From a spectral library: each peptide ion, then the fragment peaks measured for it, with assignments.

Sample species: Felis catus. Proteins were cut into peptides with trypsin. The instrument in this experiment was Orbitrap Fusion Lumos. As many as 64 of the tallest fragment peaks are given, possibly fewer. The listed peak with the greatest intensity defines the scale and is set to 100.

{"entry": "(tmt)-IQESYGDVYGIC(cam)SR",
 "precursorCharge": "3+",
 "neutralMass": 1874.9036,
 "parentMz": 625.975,
 "mz_values": [136.075, 230.169, 1022.496, 376.275, 755.349, 592.285, 175.118, 687.385, 756.413, 593.351, 178.239, 835.435, 669.375, 600.354, 1093.560, 1095.580, 433.296, 110.071, 422.180, 859.512, 120.080, 672.422, 592.347, 916.437, 359.211, 477.322, 825.431, 133.043, 710.334, 922.525, 329.238, 948.519, 859.005, 1076.560, 1121.564, 471.313, 535.263, 430.284, 720.408, 861.521, 892.486, 860.529, 343.254, 854.418, 473.327, 593.867, 725.394, 248.180, 729.436, 158.092, 1006.748, 876.502, 302.051, 1817.217, 818.458, 1072.371, 371.133, 449.495, 230.115, 101.070, 269.124, 706.397, 269.469, 483.105],
 "intensity_values": [100, 76, 76, 62, 59, 48, 42, 39, 35, 28, 26, 26, 24, 23, 22, 22, 22, 20, 20, 19, 19, 19, 19, 18, 17, 17, 16, 16, 15, 15, 15, 14, 14, 14, 14, 13, 13, 12, 12, 12, 12, 12, 11, 11, 11, 11, 10, 10, 10, 9, 9, 9, 9, 9, 9, 9, 9, 9, 8, 8, 8, 8, 8, 8],
 "ann": ["imm. Y", "whole tag", "b7+", "", "y6+", "y5+", "y1+", "b4+", "", "", "", "", "b4-H2O+", "b3+", "", "", "", "", "y3+", "", "", "", "", "", "", "", "", "imm. C(cam)", "", "", "", "", "", "", "b8+", "b2+", "y4+", "", "", "", "", "", "b1+", "y7+", "", "", "", "", "", "y1-NH3+", "", "", "", "", "", "", "", "", "", "imm. Q", "", "", "", ""]}
Match confidence: very strong, 99%

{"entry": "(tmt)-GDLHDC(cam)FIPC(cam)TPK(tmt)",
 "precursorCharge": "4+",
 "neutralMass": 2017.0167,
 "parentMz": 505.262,
 "mz_values": [473.327, 464.212, 537.746, 376.275, 523.748, 230.170, 492.241, 450.214, 237.167, 580.290, 418.708, 384.197, 594.287, 487.307, 402.217, 386.259, 546.379, 478.245, 456.724, 625.385, 447.311, 515.301, 120.081, 110.071, 652.359, 744.348, 326.684, 767.384, 238.082, 659.462, 1074.480, 167.081, 230.095, 912.441, 574.373, 115.086, 487.268, 392.711, 258.090, 556.363, 575.348, 837.431, 1187.562, 855.438, 797.374, 268.129, 836.428, 351.165, 248.180, 514.743, 313.243, 398.213, 772.544, 815.389, 927.412, 387.196, 672.409, 418.250, 477.288, 677.323, 673.273, 276.064, 735.385, 854.440],
 "intensity_values": [100, 74, 68, 55, 50, 37, 32, 27, 26, 22, 22, 22, 22, 17, 17, 15, 14, 12, 11, 11, 10, 9, 9, 7, 7, 7, 7, 7, 7, 7, 6, 6, 6, 6, 5, 5, 5, 5, 5, 5, 5, 4, 4, 4, 4, 4, 4, 4, 3, 3, 3, 3, 3, 3, 3, 3, 3, 3, 3, 3, 3, 3, 2, 2],
 "ann": ["y2+", "b6++", "b7++", "y1+", "", "whole tag", "", "", "y2++", "", "", "b5++", "b8++", "a3+", "b2+", "", "", "", "", "", "", "b3+", "imm. F", "imm. H", "b4+", "", "b4++", "b5+", "", "", "b7+", "", "internal PC(cam)-CO", "", "y3+", "", "", "", "internal PC(cam)", "y3-H2O+", "", "", "b8+", "", "", "", "", "", "", "", "", "", "", "", "b6+", "", "", "", "", "", "", "internal DC(cam)", "", ""]}
Match confidence: very strong, 99%